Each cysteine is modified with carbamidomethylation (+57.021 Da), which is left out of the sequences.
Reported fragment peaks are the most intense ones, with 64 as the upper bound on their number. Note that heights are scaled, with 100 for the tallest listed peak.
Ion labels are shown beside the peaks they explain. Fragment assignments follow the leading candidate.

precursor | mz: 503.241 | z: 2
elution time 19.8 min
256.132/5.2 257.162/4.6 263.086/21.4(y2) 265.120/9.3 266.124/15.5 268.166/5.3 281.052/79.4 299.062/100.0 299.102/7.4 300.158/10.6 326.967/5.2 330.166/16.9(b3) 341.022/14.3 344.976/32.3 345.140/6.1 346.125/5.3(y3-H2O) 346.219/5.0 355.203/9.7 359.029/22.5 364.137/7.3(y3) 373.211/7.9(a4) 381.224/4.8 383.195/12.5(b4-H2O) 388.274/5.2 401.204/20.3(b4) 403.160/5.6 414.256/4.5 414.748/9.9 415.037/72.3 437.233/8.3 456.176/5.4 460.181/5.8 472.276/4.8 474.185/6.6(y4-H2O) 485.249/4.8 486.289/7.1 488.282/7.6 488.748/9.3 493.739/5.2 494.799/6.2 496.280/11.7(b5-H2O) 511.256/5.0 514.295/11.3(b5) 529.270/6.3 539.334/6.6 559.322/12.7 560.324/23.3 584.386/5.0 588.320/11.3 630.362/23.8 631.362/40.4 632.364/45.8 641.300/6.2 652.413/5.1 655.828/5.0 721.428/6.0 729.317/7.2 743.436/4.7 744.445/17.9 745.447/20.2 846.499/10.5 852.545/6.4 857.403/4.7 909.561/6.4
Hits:
#1 TLDALQTDE, probability 85%
PTMs: none
Elemental formula: C41H68N10O19
Theoretical neutral mass: 1004.4662 Da
Intensity explained: 13%
Cleavages seen: 5 of 8
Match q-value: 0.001
Termini: one end was not made by the enzyme
Order taken from the database: T1-D3, D8-E9

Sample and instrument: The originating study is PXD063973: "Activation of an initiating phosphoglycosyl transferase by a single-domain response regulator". Sample from Myxococcus xanthus DK 1622. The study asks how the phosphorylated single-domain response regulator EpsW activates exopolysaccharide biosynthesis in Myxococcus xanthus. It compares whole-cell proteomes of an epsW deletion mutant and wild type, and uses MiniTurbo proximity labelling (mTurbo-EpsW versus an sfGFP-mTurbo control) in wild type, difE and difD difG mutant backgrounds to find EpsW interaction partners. Conditions of this sample: strain: DK1622 background; material: cells. Proteolysis was carried out with trypsin. The instrument in this experiment was Orbitrap Exploris 480; ions were fragmented by HCD.